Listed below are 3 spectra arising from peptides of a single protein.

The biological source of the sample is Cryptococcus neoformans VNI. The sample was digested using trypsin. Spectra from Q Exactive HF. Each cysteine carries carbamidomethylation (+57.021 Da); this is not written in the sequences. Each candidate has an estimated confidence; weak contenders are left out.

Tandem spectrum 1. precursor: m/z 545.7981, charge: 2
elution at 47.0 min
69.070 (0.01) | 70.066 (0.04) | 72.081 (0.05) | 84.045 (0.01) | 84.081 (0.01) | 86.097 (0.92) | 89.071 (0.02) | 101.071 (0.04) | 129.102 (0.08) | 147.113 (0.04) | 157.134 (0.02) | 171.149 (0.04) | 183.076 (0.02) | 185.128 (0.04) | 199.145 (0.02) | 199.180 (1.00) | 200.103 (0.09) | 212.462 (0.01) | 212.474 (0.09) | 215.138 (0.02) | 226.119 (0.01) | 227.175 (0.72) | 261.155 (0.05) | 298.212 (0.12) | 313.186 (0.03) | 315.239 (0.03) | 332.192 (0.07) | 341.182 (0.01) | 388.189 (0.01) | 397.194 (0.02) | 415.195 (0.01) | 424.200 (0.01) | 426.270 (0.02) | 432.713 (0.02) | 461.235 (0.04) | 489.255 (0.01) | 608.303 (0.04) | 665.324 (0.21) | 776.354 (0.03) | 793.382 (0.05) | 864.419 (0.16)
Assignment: ILAQGFEANK - high, 99%
Ions assigned: 84.045 = imm E-H2O, 84.081 = imm K-NH3, 86.097 = imm L/I, 101.071 = imm Q, 129.102 = y1-H2O, 147.113 = y1, 157.134 = internal LA-CO, 185.128 = internal LA, 199.180 = a2, 200.103 = internal AQ, 227.175 = b2, 261.155 = y2, 298.212 = b3, 313.186 = internal LAQ, 332.192 = y3, 388.189 = y7-H2O++, 397.194 = y7++, 424.200 = y8-NH3++, 426.270 = b4, 432.713 = y8++, 461.235 = y4, 489.255 = y9++, 608.303 = y5, 665.324 = y6, 776.354 = y7-NH3, 793.382 = y7, 864.419 = y8

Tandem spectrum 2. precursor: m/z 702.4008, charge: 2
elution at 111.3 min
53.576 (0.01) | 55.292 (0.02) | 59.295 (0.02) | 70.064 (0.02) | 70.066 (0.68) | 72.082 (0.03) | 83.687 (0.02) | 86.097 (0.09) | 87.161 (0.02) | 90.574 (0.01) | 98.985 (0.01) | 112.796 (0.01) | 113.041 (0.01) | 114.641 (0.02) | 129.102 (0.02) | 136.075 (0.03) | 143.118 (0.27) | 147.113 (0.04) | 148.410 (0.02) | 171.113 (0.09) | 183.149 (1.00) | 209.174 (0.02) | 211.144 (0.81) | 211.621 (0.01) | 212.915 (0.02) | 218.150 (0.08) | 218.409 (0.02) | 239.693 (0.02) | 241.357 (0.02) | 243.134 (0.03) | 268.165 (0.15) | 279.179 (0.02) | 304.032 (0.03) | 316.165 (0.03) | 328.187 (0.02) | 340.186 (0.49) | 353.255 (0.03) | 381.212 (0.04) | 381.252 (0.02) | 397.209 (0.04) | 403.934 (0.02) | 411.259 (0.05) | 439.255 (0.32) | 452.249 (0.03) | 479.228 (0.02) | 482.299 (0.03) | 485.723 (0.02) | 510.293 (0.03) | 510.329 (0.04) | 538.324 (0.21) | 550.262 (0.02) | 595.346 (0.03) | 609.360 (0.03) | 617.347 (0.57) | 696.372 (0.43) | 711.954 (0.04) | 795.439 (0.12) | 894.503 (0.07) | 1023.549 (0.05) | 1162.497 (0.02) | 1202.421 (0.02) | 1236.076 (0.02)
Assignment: GIPIEVVPFAYAK - high, 99%
Ions assigned: 70.066 = imm P, 72.082 = imm V, 86.097 = imm L/I, 129.102 = y1-H2O, 136.075 = imm Y, 143.118 = a2, 147.113 = y1, 171.113 = b2, 183.149 = internal IP-CO, 211.144 = internal IP, 218.150 = y2, 243.134 = internal IE, 268.165 = b3, 316.165 = internal PFA, 328.187 = internal EVV, 340.186 = internal PIE, 353.255 = a4, 381.212 = y3, 381.252 = b4, 439.255 = internal PIEV, 452.249 = y4, 479.228 = internal PFAY, 482.299 = a5, 510.293 = b5, 538.324 = internal PIEVV, 550.262 = internal PFAYA, 609.360 = b6, 617.347 = y11++, 696.372 = y6, 795.439 = y7, 894.503 = y8, 1023.549 = y9

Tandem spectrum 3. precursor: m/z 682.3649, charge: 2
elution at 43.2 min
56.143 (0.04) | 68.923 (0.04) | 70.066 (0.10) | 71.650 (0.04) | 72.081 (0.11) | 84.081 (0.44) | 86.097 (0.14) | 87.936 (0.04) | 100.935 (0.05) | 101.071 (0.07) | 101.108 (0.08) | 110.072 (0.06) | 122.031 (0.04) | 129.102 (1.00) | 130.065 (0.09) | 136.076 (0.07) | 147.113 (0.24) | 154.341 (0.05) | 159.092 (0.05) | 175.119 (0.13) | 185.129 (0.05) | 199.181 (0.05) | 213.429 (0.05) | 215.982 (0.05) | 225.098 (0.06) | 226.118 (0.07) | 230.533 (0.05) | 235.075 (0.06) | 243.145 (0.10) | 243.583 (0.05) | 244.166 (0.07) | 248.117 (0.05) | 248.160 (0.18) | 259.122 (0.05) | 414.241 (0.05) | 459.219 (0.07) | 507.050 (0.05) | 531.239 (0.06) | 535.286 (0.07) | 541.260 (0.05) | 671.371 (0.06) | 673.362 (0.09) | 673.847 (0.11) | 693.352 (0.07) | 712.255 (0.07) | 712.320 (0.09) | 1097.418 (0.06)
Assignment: KNSEVLGTTWTK - high, 99%
Ions assigned: 72.081 = imm V, 84.081 = imm K-NH3, 86.097 = imm L/I, 101.108 = a1, 129.102 = y1-H2O, 147.113 = y1, 159.092 = imm W, 226.118 = b2-NH3, 243.145 = b2, 248.160 = y2, 459.219 = b4, 535.286 = y4, 541.260 = b5-NH3, 671.371 = b6, 673.362 = p-H2O++, 673.847 = p-NH3++, 693.352 = y6

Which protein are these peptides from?
Ribose-5-phosphate isomerase (CNAG_01395, J9VJV4).

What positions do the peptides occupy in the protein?
ILAQGFEANK (92-101), KNSEVLGTTWTK (177-188), GIPIEVVPFAYAK (189-201).

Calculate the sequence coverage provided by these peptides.
Of the 302 residues in the protein, the peptides cover 35, or 12%.